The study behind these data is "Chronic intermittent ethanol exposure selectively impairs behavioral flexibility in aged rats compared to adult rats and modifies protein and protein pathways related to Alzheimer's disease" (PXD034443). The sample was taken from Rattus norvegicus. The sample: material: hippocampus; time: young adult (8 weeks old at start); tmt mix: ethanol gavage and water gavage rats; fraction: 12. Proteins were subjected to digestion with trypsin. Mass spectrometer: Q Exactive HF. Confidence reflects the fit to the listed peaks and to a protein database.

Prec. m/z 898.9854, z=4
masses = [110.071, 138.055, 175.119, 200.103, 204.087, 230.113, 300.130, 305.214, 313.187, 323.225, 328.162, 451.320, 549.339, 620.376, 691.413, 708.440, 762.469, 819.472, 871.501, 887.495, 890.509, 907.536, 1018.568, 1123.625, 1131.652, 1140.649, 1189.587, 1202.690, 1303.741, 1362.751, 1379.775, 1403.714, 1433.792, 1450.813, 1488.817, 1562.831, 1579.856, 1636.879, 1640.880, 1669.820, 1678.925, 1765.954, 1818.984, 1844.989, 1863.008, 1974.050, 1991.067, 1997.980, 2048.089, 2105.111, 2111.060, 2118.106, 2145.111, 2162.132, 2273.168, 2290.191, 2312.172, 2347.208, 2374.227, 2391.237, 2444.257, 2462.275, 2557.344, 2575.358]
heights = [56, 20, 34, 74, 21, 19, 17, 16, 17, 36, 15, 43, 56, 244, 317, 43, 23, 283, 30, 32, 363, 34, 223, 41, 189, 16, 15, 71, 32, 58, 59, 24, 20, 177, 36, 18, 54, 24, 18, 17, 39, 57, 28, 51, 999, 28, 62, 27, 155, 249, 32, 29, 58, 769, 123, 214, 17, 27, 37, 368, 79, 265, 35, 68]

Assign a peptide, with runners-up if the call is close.
(+304.21)-MLAAQAQLATQGGGQPSVEAPAAPRPTATQLTR
Posterior probability: 99%
Next best: none

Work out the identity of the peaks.
  1863.008 y(18)
  2162.132 y(22)
  2391.237 y(24)
  890.509 b(6)
  691.413 b(4)
  819.472 b(5)
  2462.275 y(25)
  2105.111 y(21)
  620.376 b(3)
  1018.568 b(7)
  2290.191 y(23)
  1131.652 b(8)
  1450.813 y(14)
  2048.089 y(20)
  2273.168 y(23)-17
  2444.257 y(25)-18
  200.103 internal AQ
  1202.690 b(9)
  2575.358 y(26)
  1991.067 y(19)
  1379.775 y(13)
  2145.111 y(22)-17
  1362.751 y(13)-17
  1765.954 y(17)
  549.339 b(2)
  1579.856 y(15)
  1844.989 y(18)-18
  1123.625 y(10)-17
  1678.925 y(16)
  2374.227 y(24)-17
  1488.817 b(12)
  2557.344 y(26)-18
  175.119 y(1)
  1303.741 b(10)
  887.495 y(8)
  1974.050 y(19)-17
  1433.792 y(14)-17
  230.113 internal TQ
  1562.831 y(15)-17
  300.130 internal QGGG
  313.187 internal AQL
  305.214 whole tag
  1140.649 y(10)
  328.162 internal QAQ